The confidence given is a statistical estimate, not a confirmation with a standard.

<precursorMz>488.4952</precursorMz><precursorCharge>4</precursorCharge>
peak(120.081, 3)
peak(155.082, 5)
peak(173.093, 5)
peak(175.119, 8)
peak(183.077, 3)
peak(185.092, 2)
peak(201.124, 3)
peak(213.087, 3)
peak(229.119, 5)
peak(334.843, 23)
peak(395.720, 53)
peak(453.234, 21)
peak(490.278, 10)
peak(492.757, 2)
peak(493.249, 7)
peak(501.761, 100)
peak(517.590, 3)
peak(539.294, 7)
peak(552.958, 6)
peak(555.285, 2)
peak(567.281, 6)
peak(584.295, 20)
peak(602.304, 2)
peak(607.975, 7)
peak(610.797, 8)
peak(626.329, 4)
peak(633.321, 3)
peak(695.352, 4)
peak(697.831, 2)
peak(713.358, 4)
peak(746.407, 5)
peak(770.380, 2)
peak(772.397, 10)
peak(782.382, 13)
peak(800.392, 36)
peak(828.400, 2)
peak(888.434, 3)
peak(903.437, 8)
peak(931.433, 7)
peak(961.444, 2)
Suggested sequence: EASLRSSSMPDSGRPAFR
ID confidence: 0.90
Molecular formula: C80H131N27O28S
Error: +7.1 ppm
Taxon: Homo sapiens
Observed mass: 1949.952 Da
Order not shown by the fragments: S12-R14, P15-F17
Assigned peaks: y1 = 175.12; y4 = 490.28; y7(2+) = 395.72; y8(2+) = 453.23; y9(2+) = 501.76; y9(3+) = 334.84; y10(2+) = 567.28; y11(2+) = 610.80; y13(2+) = 697.83; y14(3+) = 517.59; y15(3+) = 555.29; y16(3+) = 584.30; y17(3+) = 607.98; y8-NH3 = 888.43; y9-H2O(2+) = 492.76; y9-NH3(2+) = 493.25; b2-H2O = 183.08; b5-H2O = 539.29; b6-H2O = 626.33; b7-H2O = 713.36; b8-H2O = 800.39; b9-H2O = 931.43; a2 = 173.09; internal-PD-CO = 185.09; internal-SL = 201.12; internal-PD = 213.09; imm F = 120.08

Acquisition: Sample source (organism): Homo sapiens. Enzyme: trypsin. Fragmented using HCD.